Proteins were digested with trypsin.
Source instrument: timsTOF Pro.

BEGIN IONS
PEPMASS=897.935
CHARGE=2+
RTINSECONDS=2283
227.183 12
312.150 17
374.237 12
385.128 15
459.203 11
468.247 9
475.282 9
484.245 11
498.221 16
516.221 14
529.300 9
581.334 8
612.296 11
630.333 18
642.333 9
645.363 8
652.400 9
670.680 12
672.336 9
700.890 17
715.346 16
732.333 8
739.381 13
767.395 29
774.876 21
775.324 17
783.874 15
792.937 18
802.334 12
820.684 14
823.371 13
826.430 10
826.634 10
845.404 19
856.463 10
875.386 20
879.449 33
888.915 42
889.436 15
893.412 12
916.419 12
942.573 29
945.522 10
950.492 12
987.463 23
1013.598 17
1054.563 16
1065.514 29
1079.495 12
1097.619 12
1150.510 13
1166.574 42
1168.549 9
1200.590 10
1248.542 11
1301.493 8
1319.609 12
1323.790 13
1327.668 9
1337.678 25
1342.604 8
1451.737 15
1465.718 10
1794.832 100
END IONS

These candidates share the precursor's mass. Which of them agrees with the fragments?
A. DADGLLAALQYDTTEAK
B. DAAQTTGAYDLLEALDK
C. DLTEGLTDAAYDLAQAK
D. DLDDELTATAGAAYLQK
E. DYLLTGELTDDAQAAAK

The peptide is DLTEGLTDAAYDLAQAK (C).

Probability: 99%
Matched peaks: 645.363 -> y6; 879.449 -> y8; 950.492 -> y9; 1065.514 -> y10; 1166.574 -> y11; 1465.718 -> y14; 783.874 -> y15^2; 459.203 -> b4; 516.221 -> b5; 845.404 -> b8; 916.419 -> b9; 987.463 -> b10; 1150.510 -> b11; 774.876 -> y15-H2O^2; 312.150 -> b3-H2O; 498.221 -> b5-H2O; 888.915 -> prec-H2O^2; 889.436 -> prec-NH3^2